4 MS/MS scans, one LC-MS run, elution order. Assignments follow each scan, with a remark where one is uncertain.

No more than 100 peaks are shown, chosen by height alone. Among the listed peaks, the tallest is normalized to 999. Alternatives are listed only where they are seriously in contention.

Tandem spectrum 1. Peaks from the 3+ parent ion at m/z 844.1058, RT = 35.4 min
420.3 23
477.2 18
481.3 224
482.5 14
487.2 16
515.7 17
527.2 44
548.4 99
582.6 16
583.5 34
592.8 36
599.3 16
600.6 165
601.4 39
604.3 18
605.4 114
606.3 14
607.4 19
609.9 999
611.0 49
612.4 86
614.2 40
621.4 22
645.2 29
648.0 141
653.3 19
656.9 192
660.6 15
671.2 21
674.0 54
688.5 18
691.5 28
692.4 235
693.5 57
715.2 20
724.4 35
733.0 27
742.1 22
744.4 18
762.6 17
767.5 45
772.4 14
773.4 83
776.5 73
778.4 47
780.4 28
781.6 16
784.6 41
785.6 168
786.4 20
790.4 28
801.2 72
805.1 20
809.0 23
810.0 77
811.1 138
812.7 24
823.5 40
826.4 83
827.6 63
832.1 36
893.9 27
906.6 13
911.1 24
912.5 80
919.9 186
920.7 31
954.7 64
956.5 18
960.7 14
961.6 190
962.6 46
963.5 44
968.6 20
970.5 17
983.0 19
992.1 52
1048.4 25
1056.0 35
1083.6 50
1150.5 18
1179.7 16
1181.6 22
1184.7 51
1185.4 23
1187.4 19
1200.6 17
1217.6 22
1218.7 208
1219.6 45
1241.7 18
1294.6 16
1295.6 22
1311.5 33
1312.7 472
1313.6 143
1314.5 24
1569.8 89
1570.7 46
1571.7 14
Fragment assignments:
548.4 → y2 +PK(tmtpro)
605.4 → y3 +G
692.4 → y4 +S
961.6 → y7 +P(ox)GV
481.3 → y7 2+
1218.7 → y10 +P(ox)GS
609.9 → y10 2+
674.0 → y12 2+ +GA
724.4 → y13 2+ +T
810.0 → y15 2+ +GN
1056.0 → y21 2+
420.3 → b1 +(tmtpro)-D
912.5 → b7
1083.6 → b9 +GN
1184.7 → b10 +T
621.4 → b11 2+ +G
1312.7 → b12 +A
656.9 → b12 2+
742.1 → b14 2+ +P(ox)G
1569.8 → b15 +S
785.6 → b15 2+
919.9 → b18 2+ +P(ox)GV
992.1 → b20 2+ +SG
823.5 → b6-H2O
612.4 → b11-H2O 2+
1295.6 → b12-NH3
648.0 → b12-H2O 2+
606.3 → y3 iso1
693.5 → y4 iso1
962.6 → y7 iso1
1219.6 → y10 iso1
1313.6 → b12 iso1
1570.7 → b15 iso1
Peptide call: (tmtpro)-DGPP(ox)GPAGNTGAP(ox)GSP(ox)GVSGPK(tmtpro) (confidence 0.70); or (tmtpro)-DGP(ox)PGPAGNTGAP(ox)GSP(ox)GVSGPK(tmtpro) (confidence 0.05)
These differ only in where the modification sits.

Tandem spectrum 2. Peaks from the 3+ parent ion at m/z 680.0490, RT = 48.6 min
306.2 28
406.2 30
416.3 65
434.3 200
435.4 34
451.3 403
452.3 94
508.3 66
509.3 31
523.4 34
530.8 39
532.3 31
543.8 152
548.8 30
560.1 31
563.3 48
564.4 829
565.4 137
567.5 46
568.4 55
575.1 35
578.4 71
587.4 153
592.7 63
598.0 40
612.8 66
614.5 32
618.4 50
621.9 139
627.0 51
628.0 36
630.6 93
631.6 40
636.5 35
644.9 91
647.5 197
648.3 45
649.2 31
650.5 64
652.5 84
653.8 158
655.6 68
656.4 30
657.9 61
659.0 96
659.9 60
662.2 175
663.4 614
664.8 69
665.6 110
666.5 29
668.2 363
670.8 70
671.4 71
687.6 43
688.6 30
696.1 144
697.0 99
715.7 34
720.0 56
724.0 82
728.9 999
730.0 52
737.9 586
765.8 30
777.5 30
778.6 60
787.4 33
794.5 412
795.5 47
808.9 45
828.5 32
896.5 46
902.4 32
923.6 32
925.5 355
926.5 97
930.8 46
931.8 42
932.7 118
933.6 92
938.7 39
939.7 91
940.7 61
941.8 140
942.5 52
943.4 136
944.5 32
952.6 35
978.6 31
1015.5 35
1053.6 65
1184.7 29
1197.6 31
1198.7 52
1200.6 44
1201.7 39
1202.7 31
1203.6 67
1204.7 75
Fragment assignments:
451.3 → y1 +K(tmtpro)
564.4 → y2 +I
778.6 → y4 +TI
952.6 → y6 +SS
787.4 → b4
902.4 → b5 +N(deam)
1015.5 → b6 +L
543.8 → b7 2+ +A
587.4 → b8 2+ +S
630.6 → b9 2+ +S
737.9 → b11 2+ +TI
794.5 → b12 2+ +I
434.3 → y1-NH3
621.9 → b9-H2O 2+
728.9 → b11-H2O 2+
435.4 → y1-NH3 iso1
452.3 → y1 iso1
565.4 → y2 iso1
Peptide call: (tmtpro)-HEDTN(deam)LASSTIIK(tmtpro) (confidence 0.90)
Mods: a TMTpro tag on the N-terminus, deamidation on N5 and a TMTpro tag on K13; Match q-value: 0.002; Residues the ladder does not order: H1-T4, T10-I11

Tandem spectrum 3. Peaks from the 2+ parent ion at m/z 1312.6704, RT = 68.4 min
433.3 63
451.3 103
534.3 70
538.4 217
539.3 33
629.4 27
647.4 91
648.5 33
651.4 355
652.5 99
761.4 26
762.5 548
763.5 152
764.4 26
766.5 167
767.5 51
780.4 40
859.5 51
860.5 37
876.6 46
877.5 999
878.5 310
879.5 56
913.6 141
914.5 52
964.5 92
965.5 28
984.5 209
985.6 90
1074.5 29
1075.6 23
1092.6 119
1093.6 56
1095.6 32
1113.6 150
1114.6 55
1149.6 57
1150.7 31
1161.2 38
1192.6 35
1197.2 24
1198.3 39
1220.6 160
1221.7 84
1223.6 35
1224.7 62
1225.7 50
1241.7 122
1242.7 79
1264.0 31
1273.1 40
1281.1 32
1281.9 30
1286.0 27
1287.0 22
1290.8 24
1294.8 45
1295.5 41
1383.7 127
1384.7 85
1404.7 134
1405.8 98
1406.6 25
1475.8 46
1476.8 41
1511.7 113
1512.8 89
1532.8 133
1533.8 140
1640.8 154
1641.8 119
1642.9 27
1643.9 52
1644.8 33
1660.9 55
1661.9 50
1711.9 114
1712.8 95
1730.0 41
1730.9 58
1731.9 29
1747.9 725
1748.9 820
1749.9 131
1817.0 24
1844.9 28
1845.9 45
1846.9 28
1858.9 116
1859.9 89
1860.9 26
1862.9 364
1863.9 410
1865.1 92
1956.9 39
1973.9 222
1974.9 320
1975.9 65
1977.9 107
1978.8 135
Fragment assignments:
451.3 → y1 +K(tmtpro)
538.4 → y2 +S
651.4 → y3 +I
766.5 → y4 +D
913.6 → y5 +F
984.5 → y6 +A
1113.6 → y7 +E
1241.7 → y8 +Q
1404.7 → y9 +Y
1475.8 → y10 +A
1532.8 → y11 +G
1660.9 → y12 +Q
1747.9 → y13 +S
1862.9 → y14 +N(deam)
1977.9 → y15 +D
534.3 → b2 +(tmtpro)-QT
647.4 → b3 +I
762.5 → b4 +D
877.5 → b5 +N(deam)
964.5 → b6 +S
1092.6 → b7 +Q
1149.6 → b8 +G
1220.6 → b9 +A
1383.7 → b10 +Y
1511.7 → b11 +Q
1640.8 → b12 +E
1711.9 → b13 +A
1858.9 → b14 +F
1973.9 → b15 +D
1095.6 → y7-H2O
1223.6 → y8-H2O
1224.7 → y8-NH3
1643.9 → y12-NH3
1730.0 → y13-H2O
1730.9 → y13-NH3
1844.9 → y14-H2O
1845.9 → y14-NH3
629.4 → b3-H2O
859.5 → b5-H2O
1074.5 → b7-H2O
1956.9 → b15-NH3
1192.6 → a9
539.3 → y2 iso1
648.5 → b3 iso1
652.5 → y3 iso1
763.5 → b4 iso1
767.5 → y4 iso1
878.5 → b5 iso1
914.5 → y5 iso1
965.5 → b6 iso1
985.6 → y6 iso1
1093.6 → b7 iso1
1114.6 → y7 iso1
1150.7 → b8 iso1
1221.7 → b9 iso1
1225.7 → y8-NH3 iso1
1242.7 → y8 iso1
1384.7 → b10 iso1
1405.8 → y9 iso1
1476.8 → y10 iso1
1512.8 → b11 iso1
1533.8 → y11 iso1
1641.8 → b12 iso1
1644.8 → y12-NH3 iso1
1661.9 → y12 iso1
1712.8 → b13 iso1
1731.9 → y13-NH3 iso1
1748.9 → y13 iso1
1846.9 → y14-NH3 iso1
1859.9 → b14 iso1
1863.9 → y14 iso1
1974.9 → b15 iso1
1978.8 → y15 iso1
Peptide call: (tmtpro)-QTIDN(deam)SQGAYQEAFDISK(tmtpro) (confidence 0.98)
Mods: a TMTpro tag on the N-terminus, deamidation on N5 and a TMTpro tag on K18; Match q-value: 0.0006; Residues the ladder does not order: Q1-T2

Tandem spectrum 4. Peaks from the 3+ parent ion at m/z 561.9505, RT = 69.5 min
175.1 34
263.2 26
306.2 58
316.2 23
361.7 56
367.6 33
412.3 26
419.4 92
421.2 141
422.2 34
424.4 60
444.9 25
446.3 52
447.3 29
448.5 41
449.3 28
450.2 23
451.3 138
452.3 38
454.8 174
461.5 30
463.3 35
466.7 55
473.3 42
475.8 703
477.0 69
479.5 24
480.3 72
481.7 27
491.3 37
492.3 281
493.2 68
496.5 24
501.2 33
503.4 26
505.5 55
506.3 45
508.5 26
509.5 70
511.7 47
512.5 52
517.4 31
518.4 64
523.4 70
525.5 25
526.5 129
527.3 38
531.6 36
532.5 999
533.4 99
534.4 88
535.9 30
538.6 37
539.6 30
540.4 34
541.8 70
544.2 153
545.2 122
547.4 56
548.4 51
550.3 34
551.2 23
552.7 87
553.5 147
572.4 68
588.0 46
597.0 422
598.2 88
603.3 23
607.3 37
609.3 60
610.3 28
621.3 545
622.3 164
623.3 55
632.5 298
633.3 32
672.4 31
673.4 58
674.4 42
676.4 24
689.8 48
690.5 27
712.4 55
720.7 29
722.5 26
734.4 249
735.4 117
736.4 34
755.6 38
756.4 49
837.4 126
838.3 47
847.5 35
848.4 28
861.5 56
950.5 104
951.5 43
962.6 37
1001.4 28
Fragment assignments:
175.1 → y1 +R
306.2 → y2 +M
421.2 → y3 +D
492.3 → y4 +A
621.3 → y5 +E
734.4 → y6 +L
847.5 → y7 +L
962.6 → y8 +D
609.3 → b3 +(tmtpro)-SGC(cam)
722.5 → b4 +L
837.4 → b5 +D
419.4 → b5 2+
950.5 → b6 +L
475.8 → b6 2+
532.5 → b7 2+ +L
597.0 → b8 2+ +E
632.5 → b9 2+ +A
603.3 → y5-H2O
422.2 → y3 iso1
493.2 → y4 iso1
610.3 → b3 iso1
622.3 → y5 iso1
735.4 → y6 iso1
838.3 → b5 iso1
951.5 → b6 iso1
Peptide call: (tmtpro)-SGC(cam)LDLLEADMR (confidence 0.99)
Mods: a TMTpro tag on the N-terminus and carbamidomethylation on C3; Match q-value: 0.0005; Residues the ladder does not order: S1-C3

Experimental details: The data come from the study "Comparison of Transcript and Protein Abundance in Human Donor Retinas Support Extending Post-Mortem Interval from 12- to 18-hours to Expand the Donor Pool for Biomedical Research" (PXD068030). Species sampled: Homo sapiens. The study tested whether extending the post-mortem interval from 12 to 18 hours changes transcript and protein abundance in human donor retinas. Paired eyes from 7 donors were used: the right eye retina was preserved at 12 hours and the left eye at 18 hours. Proteins were measured by TMTpro 16-plex quantitative proteomics, with all samples in one multiplex split into high-pH fractions. Recorded for this sample: material: retina (macular punch inferior to fovea); mixed in multiplex: post-mortem interval 12 h and 18 h, 7 donors; fraction: high pH fraction 21% acetonitrile. Enzyme: trypsin. Acquired on Orbitrap Eclipse with CID. Fragments were measured at unit resolution, so match them within 0.5 m/z.